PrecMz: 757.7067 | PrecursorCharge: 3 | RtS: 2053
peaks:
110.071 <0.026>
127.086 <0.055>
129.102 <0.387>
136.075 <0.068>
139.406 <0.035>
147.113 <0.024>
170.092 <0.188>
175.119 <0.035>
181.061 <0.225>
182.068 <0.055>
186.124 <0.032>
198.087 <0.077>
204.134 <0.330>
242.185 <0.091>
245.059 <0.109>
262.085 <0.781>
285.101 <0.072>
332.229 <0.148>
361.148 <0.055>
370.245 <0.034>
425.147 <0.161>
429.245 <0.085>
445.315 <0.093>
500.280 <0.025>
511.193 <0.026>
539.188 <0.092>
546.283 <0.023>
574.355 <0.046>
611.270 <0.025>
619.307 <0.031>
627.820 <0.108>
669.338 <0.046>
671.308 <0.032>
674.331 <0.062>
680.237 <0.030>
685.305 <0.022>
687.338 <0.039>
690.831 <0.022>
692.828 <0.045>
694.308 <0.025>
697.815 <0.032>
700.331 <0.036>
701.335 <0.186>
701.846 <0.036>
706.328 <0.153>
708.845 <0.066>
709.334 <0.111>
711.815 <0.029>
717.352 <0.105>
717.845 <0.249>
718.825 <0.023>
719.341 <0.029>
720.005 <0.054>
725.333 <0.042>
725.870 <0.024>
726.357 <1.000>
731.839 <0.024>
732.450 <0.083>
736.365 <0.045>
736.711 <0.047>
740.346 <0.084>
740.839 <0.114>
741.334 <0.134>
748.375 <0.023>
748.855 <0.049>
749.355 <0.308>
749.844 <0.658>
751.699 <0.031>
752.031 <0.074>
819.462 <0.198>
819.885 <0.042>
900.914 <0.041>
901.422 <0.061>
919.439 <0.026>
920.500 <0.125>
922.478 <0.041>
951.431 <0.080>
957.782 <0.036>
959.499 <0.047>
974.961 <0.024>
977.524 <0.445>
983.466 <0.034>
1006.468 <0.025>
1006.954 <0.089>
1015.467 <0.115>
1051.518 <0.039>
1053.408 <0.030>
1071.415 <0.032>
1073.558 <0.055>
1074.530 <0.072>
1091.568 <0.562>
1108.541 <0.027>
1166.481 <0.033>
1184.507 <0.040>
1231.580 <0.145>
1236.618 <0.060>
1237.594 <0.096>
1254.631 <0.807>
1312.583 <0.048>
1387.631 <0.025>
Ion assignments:
ion	m/z
y1	175.12
y8	922.48
y9	1051.52
y16 2+	900.91
y17 2+	951.43
y18 2+	1015.47
b2	242.19
b3	370.25
y13-NH3 2+	725.33
y17-CH4SO 2+	919.44
y18-CH4SO 2+	983.47
y18-H2O 2+	1006.47
y18-NH3 2+	1006.95
b10-H2O	1074.53
precursor-H2O 3+	751.70
precursor-NH3 3+	752.03
immonium Y	136.08
y16 2+ 13C	901.42
Rank 1: IKQTYGNGETQEGTQSM[+15.9949]VKR (prob. 0.90)
Mods: oxidation on M17
Bond coverage: 6 of 19
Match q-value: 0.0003
Neutral mass: 2270.098 Da
Order taken from the database: I1-K2, Y5-Q11, G13-K19
Probably mixed in: NM[+15.9949]YNGTSGTELKGK (2+), giving y1 147.11, y2 204.13, b2 262.09, y3 332.23, b3 425.15, y4 445.32, b4 539.19, y5 574.36, y8 819.46, y9 920.50, y10 977.52, y11 1091.57, y12 1254.63, b12 1312.58

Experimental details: The digestion used trypsin. The peptide ions were fragmented by HCD; the mass spectrometer was Orbitrap Exploris 480.